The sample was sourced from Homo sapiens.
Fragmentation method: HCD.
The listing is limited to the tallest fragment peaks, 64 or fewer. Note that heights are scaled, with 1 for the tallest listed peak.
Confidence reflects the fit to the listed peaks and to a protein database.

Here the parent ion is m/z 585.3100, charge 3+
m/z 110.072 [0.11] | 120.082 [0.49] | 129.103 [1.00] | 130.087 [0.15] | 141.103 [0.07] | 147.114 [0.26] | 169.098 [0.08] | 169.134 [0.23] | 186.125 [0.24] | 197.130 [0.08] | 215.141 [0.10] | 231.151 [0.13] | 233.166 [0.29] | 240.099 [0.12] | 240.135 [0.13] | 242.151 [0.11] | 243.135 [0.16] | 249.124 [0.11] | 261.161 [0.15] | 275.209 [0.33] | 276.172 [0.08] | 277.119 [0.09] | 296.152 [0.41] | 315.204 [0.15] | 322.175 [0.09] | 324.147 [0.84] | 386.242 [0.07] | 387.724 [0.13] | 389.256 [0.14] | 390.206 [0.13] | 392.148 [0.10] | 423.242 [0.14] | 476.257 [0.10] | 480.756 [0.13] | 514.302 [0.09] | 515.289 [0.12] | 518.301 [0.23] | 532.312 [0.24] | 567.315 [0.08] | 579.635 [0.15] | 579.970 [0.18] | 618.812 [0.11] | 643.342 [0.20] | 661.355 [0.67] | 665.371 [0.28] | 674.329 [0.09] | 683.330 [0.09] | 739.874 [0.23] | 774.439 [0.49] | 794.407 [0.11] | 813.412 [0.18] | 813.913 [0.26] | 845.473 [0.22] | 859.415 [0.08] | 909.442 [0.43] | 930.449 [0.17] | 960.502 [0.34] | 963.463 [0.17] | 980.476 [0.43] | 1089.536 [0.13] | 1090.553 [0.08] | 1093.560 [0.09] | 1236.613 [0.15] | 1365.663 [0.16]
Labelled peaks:
- y1, 147.114
- y2, 275.209
- y4, 532.312
- y5, 661.355
- y6, 774.439
- y6 2+, 387.724
- y7, 845.473
- y7 2+, 423.242
- y8, 960.502
- y8 2+, 480.756
- y9, 1089.536
- y10, 1236.613
- y10 2+, 618.812
- y11, 1365.663
- y11 2+, 683.330
- y12 2+, 739.874
- y13 2+, 813.412
- b2, 276.172
- b3, 389.256
- b4, 518.301
- b5, 665.371
- b6, 794.407
- b7, 909.442
- b8, 980.476
- b9, 1093.560
- y1-H2O, 129.103
- y1-NH3, 130.087
- y3-H2O, 386.242
- y4-H2O, 514.302
- y4-NH3, 515.289
- y5-H2O, 643.342
- y5-H2O 2+, 322.175
- y11-H2O 2+, 674.329
- b3-H2O 2+, 186.125
- b8-NH3, 963.463
- p-NH3 3+, 579.635
- int(IE-CO), 215.141
- int(FI-CO), 233.166
- int(IE), 243.135
- int(EF-CO), 249.124
- int(FI), 261.161
- int(EF), 277.119
- int(FIE), 390.206
- int(FED), 392.148
- Imm-F, 120.082
- p-NH3 3+ isotope, 579.970
- y13 2+ isotope, 813.913
Putative peptide: KFIEFEDALEQEKK, 99%
Chemical formula: C80H124N18O26; Mass error: +8.4 ppm; Backbone bonds with an ion: 12 of 13; Protein's organism: Homo sapiens; Observed mass: 1752.908 Da; Order not fixed by the main ion series: Q11-E12